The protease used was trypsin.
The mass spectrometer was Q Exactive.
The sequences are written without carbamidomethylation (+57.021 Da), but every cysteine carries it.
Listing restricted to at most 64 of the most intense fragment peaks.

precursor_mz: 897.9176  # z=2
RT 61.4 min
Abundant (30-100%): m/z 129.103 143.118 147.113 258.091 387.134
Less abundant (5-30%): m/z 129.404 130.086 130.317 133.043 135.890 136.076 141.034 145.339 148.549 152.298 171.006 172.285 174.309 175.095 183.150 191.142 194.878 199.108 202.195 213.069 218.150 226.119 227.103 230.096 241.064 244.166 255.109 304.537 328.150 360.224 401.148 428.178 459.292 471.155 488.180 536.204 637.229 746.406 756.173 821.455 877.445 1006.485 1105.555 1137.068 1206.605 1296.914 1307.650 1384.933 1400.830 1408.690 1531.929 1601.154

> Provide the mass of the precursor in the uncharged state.
Using (m/z − 1.00728) × 2, the mass is 1793.821 Da.

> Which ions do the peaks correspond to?
129.103 (y1-H2O); 130.086 (y1-NH3); 133.043 (a1); 147.113 (y1); 199.108 (int PE-CO); 218.150 (y2); 227.103 (int PE); 230.096 (a2); 258.091 (b2); 328.150 (int PET); 360.224 (y4); 387.134 (b3); 459.292 (y5); 488.180 (b4); 746.406 (y8); 877.445 (y9); 1006.485 (y10); 1105.555 (y11); 1206.605 (y12); 1307.650 (y13); 1408.690 (y14)

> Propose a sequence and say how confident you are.
CPETTTVEMESAVAAAK
Confidence: high, 99%

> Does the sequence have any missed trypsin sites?
Count: 0.

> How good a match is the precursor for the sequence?
Calc. m/z 897.9161, error +1.7 ppm.

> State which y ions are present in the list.
y1, y2, y4, y5, y8, y9, y10, y11, y12, y13 and y14.

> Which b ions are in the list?
b2, b3 and b4.